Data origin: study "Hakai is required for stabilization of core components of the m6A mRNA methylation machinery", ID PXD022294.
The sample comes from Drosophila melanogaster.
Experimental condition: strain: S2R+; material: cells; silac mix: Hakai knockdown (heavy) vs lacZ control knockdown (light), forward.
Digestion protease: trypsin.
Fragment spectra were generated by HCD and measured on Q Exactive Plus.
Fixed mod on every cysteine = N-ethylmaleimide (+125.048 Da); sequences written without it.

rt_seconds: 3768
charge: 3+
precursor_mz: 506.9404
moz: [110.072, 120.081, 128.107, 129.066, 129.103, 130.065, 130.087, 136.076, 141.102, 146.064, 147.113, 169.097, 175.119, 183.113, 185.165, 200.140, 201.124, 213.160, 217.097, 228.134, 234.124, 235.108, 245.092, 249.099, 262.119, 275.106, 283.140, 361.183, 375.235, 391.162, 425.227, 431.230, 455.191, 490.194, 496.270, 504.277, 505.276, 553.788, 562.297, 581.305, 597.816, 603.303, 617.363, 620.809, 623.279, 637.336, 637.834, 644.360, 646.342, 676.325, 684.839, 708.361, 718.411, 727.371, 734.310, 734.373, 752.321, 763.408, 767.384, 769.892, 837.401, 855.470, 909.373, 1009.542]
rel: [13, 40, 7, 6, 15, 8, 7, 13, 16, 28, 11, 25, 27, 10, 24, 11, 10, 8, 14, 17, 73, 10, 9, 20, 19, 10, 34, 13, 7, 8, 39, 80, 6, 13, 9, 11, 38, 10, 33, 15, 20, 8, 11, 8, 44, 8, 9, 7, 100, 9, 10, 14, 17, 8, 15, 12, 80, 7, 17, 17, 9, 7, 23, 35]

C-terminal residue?
Arginine, symbol R.

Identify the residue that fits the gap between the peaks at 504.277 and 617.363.
The gap amounts to 113.086; the matching residue is leucine or isoleucine (L/I) at residue mass 113.084.

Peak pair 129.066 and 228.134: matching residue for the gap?
The gap amounts to 99.068; the matching residue is valine (V) at residue mass 99.068.

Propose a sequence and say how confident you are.
AGVPANPGHTIESLR
P(correct): 0.99

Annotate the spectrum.
  110.072 imm H
  129.066 b2
  175.119 y1
  200.140 a3
  228.134 b3
  283.140 int(PAN)
  375.235 y3
  431.230 y12^3
  496.270 y9-H2O^2
  504.277 y4
  505.276 y9^2
  553.788 y10-NH3^2
  562.297 y10^2
  597.816 y11^2
  617.363 y5
  637.336 y12-H2O^2
  637.834 y12-NH3^2
  646.342 y12^2
  718.411 y6
  855.470 y7
  1009.542 y9